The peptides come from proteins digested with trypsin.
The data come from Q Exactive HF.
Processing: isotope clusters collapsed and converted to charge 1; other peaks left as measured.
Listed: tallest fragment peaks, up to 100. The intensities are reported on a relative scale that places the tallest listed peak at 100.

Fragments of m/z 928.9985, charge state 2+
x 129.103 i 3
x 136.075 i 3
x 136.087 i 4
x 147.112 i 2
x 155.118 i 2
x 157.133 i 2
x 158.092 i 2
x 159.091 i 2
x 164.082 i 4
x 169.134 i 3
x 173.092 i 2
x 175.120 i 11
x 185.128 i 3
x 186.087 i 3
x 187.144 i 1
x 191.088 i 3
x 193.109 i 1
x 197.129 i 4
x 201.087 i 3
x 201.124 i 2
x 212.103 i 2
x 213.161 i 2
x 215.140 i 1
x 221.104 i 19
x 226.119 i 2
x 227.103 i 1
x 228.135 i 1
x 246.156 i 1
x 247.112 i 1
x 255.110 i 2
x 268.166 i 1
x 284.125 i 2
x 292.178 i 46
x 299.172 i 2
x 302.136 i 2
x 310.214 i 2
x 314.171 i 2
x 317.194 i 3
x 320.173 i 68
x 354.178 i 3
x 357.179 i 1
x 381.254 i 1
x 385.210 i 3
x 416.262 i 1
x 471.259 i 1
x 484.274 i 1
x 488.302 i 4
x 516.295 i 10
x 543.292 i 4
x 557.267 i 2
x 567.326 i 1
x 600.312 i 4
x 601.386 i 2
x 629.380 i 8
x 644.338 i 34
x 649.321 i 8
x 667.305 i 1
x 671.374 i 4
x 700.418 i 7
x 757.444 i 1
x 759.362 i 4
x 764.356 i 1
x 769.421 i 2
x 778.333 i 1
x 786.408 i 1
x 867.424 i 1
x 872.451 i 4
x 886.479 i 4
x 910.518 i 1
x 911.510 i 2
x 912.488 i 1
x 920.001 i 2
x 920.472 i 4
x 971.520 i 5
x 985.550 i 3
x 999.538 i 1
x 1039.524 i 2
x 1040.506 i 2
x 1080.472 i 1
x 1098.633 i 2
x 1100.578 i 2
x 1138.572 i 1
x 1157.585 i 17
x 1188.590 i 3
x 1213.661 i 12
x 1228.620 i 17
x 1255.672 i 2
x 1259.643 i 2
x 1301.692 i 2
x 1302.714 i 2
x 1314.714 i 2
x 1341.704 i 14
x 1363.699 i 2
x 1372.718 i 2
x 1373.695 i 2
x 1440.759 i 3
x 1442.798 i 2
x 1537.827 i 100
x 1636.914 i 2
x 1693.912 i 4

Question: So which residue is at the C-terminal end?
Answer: Residue: arginine (R).

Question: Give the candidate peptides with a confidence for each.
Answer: [Delta:H(2)C(2)]-HGVPVLAGEVIDTPEAAR
Confidence: 90%
Could also be: none found

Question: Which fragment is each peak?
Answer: 1537.827: y_15, 320.173: b_3, 292.178: a_3, 644.338: y_6, 221.104: b_2, 1228.620: y_12, 1157.585: y_11, 1341.704: y_13, 1213.661: b_12, 175.120: y_1, 516.295: b_5, 629.380: b_6, 700.418: b_7, 971.520: y_9, 197.129: VP internal, 1693.912: y_17, 136.087: a_1, 872.451: y_8, 886.479: b_9, 543.292: y_5, 164.082: b_1, 759.362: y_7, 488.302: a_5, 169.134: VP-CO internal, 317.194: y_3, 201.087: EA internal, 985.550: b_10, 185.128: LA internal, 920.001: precursor-H2O(2+), 173.092: EA-CO internal, 1098.633: b_11, 157.133: LA-CO internal, 769.421: y_15(2+), 310.214: PVL internal, 1314.714: b_13, 158.092: y_1-NH3, 601.386: a_6, 213.161: VL internal, 193.109: a_2, 757.444: b_8, 484.274: b_10-H2O(2+), 246.156: y_2, 357.179: AGEV internal, 227.103: PE internal

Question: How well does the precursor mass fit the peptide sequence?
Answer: The calculated m/z equals 928.9969; accordingly, the error equals +1.7 ppm.

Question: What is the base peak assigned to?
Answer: The annotation at m/z 1537.827 is y_15, which stands for the last 15 residues (PVLAGEVIDTPEAAR), charge 1+.

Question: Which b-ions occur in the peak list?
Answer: b1, b2, b3, b5, b6, b7, b8, b9, b10, b11, b12 and b13.